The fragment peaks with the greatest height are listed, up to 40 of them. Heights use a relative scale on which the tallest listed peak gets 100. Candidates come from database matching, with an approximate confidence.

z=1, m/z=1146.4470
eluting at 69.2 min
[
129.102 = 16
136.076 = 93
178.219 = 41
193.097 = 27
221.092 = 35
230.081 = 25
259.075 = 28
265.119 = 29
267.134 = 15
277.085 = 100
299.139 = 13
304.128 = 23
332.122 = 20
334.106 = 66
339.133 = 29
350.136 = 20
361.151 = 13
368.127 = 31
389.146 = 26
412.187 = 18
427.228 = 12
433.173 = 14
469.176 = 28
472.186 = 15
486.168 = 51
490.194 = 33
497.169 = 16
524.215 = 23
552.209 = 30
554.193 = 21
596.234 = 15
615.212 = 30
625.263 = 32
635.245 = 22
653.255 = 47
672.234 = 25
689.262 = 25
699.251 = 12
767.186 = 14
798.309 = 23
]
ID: GYM[Oxidation]EGYYTF - very high, 99%
PTMs: oxidation on M3 | Chemical formula: C54H67N9O17S | Monoisotopic mass: 1145.4376 Da | Intensity explained: 45% | Backbone bonds with an ion: 5 of 8 | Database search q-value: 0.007 | Source protein: F-box only protein 3 (FBXO3, Q9UK99) | Residues: 374-382
Peaks accounted for: 136.076 [imm(Y)], 334.106 [internal-M[Oxidation]EG], 653.255 [b6-64], 221.092 [b2], 490.194 [b5-64], 368.127 [b3], 469.176 [a4], 193.097 [a2], 304.128 [b3-64], 554.193 [b5], 332.122 [internal-EGY-18], 350.136 [internal-EGY], 412.187 [y3-18], 497.169 [b4], 267.134 [y2], 433.173 [b4-64], 699.251 [b6-18]

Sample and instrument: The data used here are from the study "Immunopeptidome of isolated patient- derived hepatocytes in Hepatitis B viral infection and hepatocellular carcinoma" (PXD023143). organism=Homo sapiens. Experimental condition: extract: HLA-I bound peptides (immunoprecipitation). There was no protease digestion in this experiment. Setup: Orbitrap Fusion Lumos, HCD.